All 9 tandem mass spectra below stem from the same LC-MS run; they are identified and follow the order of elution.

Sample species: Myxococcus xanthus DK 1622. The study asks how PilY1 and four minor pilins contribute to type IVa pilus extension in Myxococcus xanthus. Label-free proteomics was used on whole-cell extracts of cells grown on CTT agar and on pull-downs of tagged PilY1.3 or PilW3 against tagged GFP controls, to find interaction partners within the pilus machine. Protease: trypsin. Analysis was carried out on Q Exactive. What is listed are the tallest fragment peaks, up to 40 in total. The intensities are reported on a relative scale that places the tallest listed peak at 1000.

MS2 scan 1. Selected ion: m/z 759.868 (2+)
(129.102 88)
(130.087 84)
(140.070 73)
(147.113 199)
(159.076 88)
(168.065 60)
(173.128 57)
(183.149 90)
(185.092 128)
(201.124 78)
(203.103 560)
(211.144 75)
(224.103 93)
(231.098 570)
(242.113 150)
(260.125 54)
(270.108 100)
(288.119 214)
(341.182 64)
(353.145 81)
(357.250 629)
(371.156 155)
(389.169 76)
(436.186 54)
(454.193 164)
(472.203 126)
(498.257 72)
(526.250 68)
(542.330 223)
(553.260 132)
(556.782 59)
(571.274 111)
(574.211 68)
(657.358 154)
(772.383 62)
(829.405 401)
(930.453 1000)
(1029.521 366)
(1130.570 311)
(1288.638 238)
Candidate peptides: {"TEGTTVTGDDGQPIK": 0.99}
Fragment matches:
(129.102 88) y1-H2O
(130.087 84) y1-NH3
(140.070 73) none
(147.113 199) y1
(159.076 88) internal GT
(168.065 60) none
(173.128 57) internal TV-CO
(183.149 90) internal PI-CO
(185.092 128) none
(201.124 78) internal TV
(203.103 560) a2
(211.144 75) internal PI
(224.103 93) none
(231.098 570) b2
(242.113 150) none
(260.125 54) a3
(270.108 100) b3-H2O
(288.119 214) b3
(341.182 64) none
(353.145 81) none
(357.250 629) y3
(371.156 155) b4-H2O
(389.169 76) b4
(436.186 54) none
(454.193 164) none
(472.203 126) b5-H2O
(498.257 72) none
(526.250 68) none
(542.330 223) y5
(553.260 132) none
(556.782 59) y11-H2O++
(571.274 111) b6-H2O
(574.211 68) none
(657.358 154) y6
(772.383 62) y7
(829.405 401) y8
(930.453 1000) y9
(1029.521 366) y10
(1130.570 311) y11
(1288.638 238) y13

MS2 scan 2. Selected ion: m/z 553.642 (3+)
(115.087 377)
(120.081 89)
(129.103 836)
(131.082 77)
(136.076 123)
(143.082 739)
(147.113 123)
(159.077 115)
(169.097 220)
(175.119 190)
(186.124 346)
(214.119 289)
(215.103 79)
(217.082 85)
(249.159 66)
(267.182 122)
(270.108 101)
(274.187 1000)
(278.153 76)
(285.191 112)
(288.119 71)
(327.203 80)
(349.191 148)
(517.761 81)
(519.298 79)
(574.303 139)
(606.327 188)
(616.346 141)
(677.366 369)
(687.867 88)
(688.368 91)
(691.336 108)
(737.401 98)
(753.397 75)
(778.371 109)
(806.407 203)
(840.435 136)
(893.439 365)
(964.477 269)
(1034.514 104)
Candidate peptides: {"GKVNLIGHSHGGLDVR": 0.99}
Fragment matches:
(115.087 377) none
(120.081 89) none
(129.103 836) none
(131.082 77) none
(136.076 123) none
(143.082 739) none
(147.113 123) none
(159.077 115) none
(169.097 220) b2-NH3
(175.119 190) y1
(186.124 346) b2
(214.119 289) none
(215.103 79) none
(217.082 85) none
(249.159 66) none
(267.182 122) b3-H2O
(270.108 101) none
(274.187 1000) y2
(278.153 76) none
(285.191 112) b3
(288.119 71) none
(327.203 80) internal VNL
(349.191 148) none
(517.761 81) y10++
(519.298 79) none
(574.303 139) y11++
(606.327 188) none
(616.346 141) y6
(677.366 369) none
(687.867 88) y13++
(688.368 91) y13++ 13C
(691.336 108) none
(737.401 98) y14++
(753.397 75) y7
(778.371 109) none
(806.407 203) none
(840.435 136) y8
(893.439 365) none
(964.477 269) none
(1034.514 104) y10

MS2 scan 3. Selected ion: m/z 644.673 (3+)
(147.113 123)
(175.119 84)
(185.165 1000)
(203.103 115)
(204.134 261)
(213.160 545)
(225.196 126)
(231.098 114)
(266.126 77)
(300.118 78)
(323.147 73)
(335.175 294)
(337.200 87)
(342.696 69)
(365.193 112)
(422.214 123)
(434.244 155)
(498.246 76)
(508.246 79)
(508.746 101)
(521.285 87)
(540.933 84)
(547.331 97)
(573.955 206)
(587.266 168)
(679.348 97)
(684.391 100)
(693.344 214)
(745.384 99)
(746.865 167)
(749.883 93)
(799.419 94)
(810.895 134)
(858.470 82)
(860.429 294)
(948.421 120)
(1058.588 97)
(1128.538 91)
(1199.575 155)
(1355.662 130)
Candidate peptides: {"VIVGAHGVAAEEDHLVMGK": 0.99}
Fragment matches:
(147.113 123) y1
(175.119 84) none
(185.165 1000) a2
(203.103 115) none
(204.134 261) y2
(213.160 545) b2
(225.196 126) none
(231.098 114) none
(266.126 77) internal GAH
(300.118 78) none
(323.147 73) internal GAHG
(335.175 294) y3
(337.200 87) none
(342.696 69) y6++
(365.193 112) internal VGAH
(422.214 123) none
(434.244 155) y4
(498.246 76) none
(508.246 79) none
(508.746 101) none
(521.285 87) none
(540.933 84) y16+++
(547.331 97) y5
(573.955 206) y17+++
(587.266 168) none
(679.348 97) none
(684.391 100) y6
(693.344 214) b14++
(745.384 99) none
(746.865 167) y14++
(749.883 93) b15++
(799.419 94) y7
(810.895 134) y16++
(858.470 82) none
(860.429 294) y17++
(948.421 120) none
(1058.588 97) none
(1128.538 91) y10
(1199.575 155) y11
(1355.662 130) y13

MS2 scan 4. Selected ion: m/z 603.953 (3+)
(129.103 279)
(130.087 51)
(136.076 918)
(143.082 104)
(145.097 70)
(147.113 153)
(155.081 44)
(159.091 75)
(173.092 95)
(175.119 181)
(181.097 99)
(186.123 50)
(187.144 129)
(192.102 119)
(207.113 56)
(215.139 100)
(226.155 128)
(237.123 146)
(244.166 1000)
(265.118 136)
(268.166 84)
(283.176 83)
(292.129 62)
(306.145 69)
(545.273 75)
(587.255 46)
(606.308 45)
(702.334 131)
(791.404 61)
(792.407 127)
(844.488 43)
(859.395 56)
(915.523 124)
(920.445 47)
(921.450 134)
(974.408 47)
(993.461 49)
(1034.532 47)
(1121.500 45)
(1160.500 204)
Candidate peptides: {"AAYTPGKFDQDAWDPK": 0.99}
Fragment matches:
(129.103 279) y1-H2O
(130.087 51) y1-NH3
(136.076 918) immonium Y
(143.082 104) b2
(145.097 70) none
(147.113 153) y1
(155.081 44) internal PG
(159.091 75) immonium W
(173.092 95) none
(175.119 181) none
(181.097 99) none
(186.123 50) internal GK
(187.144 129) none
(192.102 119) none
(207.113 56) none
(215.139 100) none
(226.155 128) y2-H2O
(237.123 146) internal YT-CO
(244.166 1000) y2
(265.118 136) internal YT
(268.166 84) none
(283.176 83) internal PGK
(292.129 62) none
(306.145 69) b3
(545.273 75) y4
(587.255 46) none
(606.308 45) none
(702.334 131) y12++
(791.404 61) none
(792.407 127) none
(844.488 43) none
(859.395 56) y7
(915.523 124) none
(920.445 47) none
(921.450 134) none
(974.408 47) none
(993.461 49) none
(1034.532 47) none
(1121.500 45) y9
(1160.500 204) none

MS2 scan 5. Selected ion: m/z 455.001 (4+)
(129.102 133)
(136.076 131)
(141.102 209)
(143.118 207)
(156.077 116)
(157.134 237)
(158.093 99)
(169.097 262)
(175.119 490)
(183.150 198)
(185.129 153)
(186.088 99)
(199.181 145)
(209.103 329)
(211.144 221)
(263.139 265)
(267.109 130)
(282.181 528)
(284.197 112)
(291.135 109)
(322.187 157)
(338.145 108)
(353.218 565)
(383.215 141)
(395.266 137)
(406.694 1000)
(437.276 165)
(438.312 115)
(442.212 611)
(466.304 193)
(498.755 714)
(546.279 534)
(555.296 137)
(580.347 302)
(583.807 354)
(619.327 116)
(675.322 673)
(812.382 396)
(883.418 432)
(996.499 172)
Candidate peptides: {"APLAINAGIIAHEYAHR": 0.98}
Fragment matches:
(129.102 133) none
(136.076 131) immonium Y
(141.102 209) a2
(143.118 207) none
(156.077 116) none
(157.134 237) internal LA-CO
(158.093 99) y1-NH3
(169.097 262) b2
(175.119 490) y1
(183.150 198) internal PL-CO
(185.129 153) internal LA
(186.088 99) internal NA
(199.181 145) none
(209.103 329) internal AH
(211.144 221) internal PL
(263.139 265) none
(267.109 130) internal HE
(282.181 528) b3
(284.197 112) internal GII
(291.135 109) none
(322.187 157) internal IAH
(338.145 108) internal AHE
(353.218 565) b4
(383.215 141) y3
(395.266 137) internal PLAI
(406.694 1000) y6++
(437.276 165) none
(438.312 115) none
(442.212 611) y7++
(466.304 193) b5
(498.755 714) y8++
(546.279 534) y4
(555.296 137) y9++
(580.347 302) b6
(583.807 354) y10++
(619.327 116) y11++
(675.322 673) y5
(812.382 396) y6
(883.418 432) y7
(996.499 172) y8

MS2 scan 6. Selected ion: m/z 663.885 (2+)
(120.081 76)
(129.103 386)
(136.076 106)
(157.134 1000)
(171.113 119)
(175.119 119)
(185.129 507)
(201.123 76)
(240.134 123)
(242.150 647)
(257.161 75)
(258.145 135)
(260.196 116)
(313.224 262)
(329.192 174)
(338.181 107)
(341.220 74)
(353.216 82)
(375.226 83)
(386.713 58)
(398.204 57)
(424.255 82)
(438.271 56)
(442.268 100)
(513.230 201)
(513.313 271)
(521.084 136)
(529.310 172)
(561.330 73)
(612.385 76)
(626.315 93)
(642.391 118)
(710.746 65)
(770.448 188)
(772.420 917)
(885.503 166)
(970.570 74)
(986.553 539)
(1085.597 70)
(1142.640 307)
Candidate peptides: {"AIGVTLPNSVDLK": 0.99}
Fragment matches:
(120.081 76) none
(129.103 386) y1-H2O
(136.076 106) none
(157.134 1000) a2
(171.113 119) none
(175.119 119) none
(185.129 507) b2
(201.123 76) internal VT
(240.134 123) internal GVT-H2O
(242.150 647) b3
(257.161 75) none
(258.145 135) internal GVT
(260.196 116) y2
(313.224 262) a4
(329.192 174) none
(338.181 107) y6++
(341.220 74) b4
(353.216 82) none
(375.226 83) y3
(386.713 58) y7++
(398.204 57) internal PNSV
(424.255 82) b5-H2O
(438.271 56) none
(442.268 100) b5
(513.230 201) internal PNSVD
(513.313 271) none
(521.084 136) none
(529.310 172) none
(561.330 73) y5
(612.385 76) none
(626.315 93) internal PNSVDL
(642.391 118) none
(710.746 65) none
(770.448 188) none
(772.420 917) y7
(885.503 166) y8
(970.570 74) none
(986.553 539) y9
(1085.597 70) none
(1142.640 307) y11
Probable second peptide in the scan: LGADSIQISLPGR/2 at m/z 663.88, with b2 171.11, y1 175.12, y3 329.19, y5 529.31, y6 642.39, y7 770.45, y9 970.57, y10 1085.60

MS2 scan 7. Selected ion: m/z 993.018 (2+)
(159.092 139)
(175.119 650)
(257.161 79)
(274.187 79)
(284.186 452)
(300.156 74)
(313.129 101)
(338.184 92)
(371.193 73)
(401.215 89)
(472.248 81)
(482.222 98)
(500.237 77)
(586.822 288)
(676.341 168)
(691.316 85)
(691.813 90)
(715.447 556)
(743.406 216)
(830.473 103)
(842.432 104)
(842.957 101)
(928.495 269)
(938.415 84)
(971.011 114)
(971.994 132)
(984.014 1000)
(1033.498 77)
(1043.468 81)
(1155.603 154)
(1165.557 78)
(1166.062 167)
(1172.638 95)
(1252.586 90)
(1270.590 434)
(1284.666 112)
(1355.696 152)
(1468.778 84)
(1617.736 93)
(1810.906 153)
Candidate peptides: {"EGIAELAEGREDLTNIVR": 0.99}
Fragment matches:
(159.092 139) none
(175.119 650) y1
(257.161 79) y2-NH3
(274.187 79) y2
(284.186 452) none
(300.156 74) b3
(313.129 101) none
(338.184 92) none
(371.193 73) b4
(401.215 89) none
(472.248 81) none
(482.222 98) b5-H2O
(500.237 77) b5
(586.822 288) y10++
(676.341 168) none
(691.316 85) none
(691.813 90) none
(715.447 556) y6
(743.406 216) y13++
(830.473 103) y7
(842.432 104) none
(842.957 101) none
(928.495 269) y17++
(938.415 84) none
(971.011 114) none
(971.994 132) none
(984.014 1000) prec-H2O++
(1033.498 77) none
(1043.468 81) none
(1155.603 154) y10-NH3
(1165.557 78) none
(1166.062 167) none
(1172.638 95) y10
(1252.586 90) b12-H2O
(1270.590 434) b12
(1284.666 112) y11-NH3
(1355.696 152) y12-NH3
(1468.778 84) y13-NH3
(1617.736 93) none
(1810.906 153) b17

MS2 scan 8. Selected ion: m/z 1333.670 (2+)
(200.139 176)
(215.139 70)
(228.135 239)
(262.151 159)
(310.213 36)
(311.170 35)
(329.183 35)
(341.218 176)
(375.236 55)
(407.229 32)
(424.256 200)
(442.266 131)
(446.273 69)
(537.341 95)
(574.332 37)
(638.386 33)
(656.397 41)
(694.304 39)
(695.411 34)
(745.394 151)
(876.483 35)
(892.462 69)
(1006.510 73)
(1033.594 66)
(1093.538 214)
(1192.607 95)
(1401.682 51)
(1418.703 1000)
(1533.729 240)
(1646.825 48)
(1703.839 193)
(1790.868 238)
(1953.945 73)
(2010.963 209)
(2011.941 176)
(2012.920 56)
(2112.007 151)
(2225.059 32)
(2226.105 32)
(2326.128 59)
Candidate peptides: {"NLITLTGYSGLDPEVSNFGNQAISR": 0.99}
Fragment matches:
(200.139 176) a2
(215.139 70) internal IT
(228.135 239) b2
(262.151 159) y2
(310.213 36) none
(311.170 35) none
(329.183 35) none
(341.218 176) b3
(375.236 55) y3
(407.229 32) none
(424.256 200) b4-H2O
(442.266 131) b4
(446.273 69) y4
(537.341 95) b5-H2O
(574.332 37) y5
(638.386 33) b6-H2O
(656.397 41) b6
(694.304 39) none
(695.411 34) b7-H2O
(745.394 151) y7
(876.483 35) b8
(892.462 69) y8
(1006.510 73) y9
(1033.594 66) none
(1093.538 214) y10
(1192.607 95) y11
(1401.682 51) y13-NH3
(1418.703 1000) y13
(1533.729 240) y14
(1646.825 48) y15
(1703.839 193) y16
(1790.868 238) y17
(1953.945 73) y18
(2010.963 209) y19
(2011.941 176) none
(2012.920 56) none
(2112.007 151) y20
(2225.059 32) none
(2226.105 32) none
(2326.128 59) y22

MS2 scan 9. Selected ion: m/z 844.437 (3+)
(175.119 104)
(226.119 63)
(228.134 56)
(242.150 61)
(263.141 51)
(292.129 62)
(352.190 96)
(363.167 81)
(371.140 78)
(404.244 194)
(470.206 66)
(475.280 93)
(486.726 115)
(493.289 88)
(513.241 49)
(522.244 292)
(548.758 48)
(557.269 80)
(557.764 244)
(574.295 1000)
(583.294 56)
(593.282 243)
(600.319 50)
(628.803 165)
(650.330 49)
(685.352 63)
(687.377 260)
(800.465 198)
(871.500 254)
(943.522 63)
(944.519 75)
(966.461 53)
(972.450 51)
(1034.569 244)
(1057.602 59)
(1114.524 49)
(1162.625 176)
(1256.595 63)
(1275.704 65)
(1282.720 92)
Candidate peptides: {"QVC[Carbamidomethyl]VLDGEAAAAAIQYALIPSSQR": 0.99}
Fragment matches:
(175.119 104) y1
(226.119 63) none
(228.134 56) b2
(242.150 61) internal IQ
(263.141 51) none
(292.129 62) internal QY
(352.190 96) none
(363.167 81) internal QYA
(371.140 78) b3-NH3
(404.244 194) none
(470.206 66) b4-NH3
(475.280 93) none
(486.726 115) none
(493.289 88) none
(513.241 49) none
(522.244 292) none
(548.758 48) none
(557.269 80) y5-NH3
(557.764 244) none
(574.295 1000) y5
(583.294 56) b5-NH3
(593.282 243) none
(600.319 50) b5
(628.803 165) none
(650.330 49) none
(685.352 63) none
(687.377 260) y6
(800.465 198) y7
(871.500 254) y8
(943.522 63) none
(944.519 75) none
(966.461 53) none
(972.450 51) b9
(1034.569 244) y9
(1057.602 59) none
(1114.524 49) b11
(1162.625 176) y10
(1256.595 63) b13
(1275.704 65) y11
(1282.720 92) none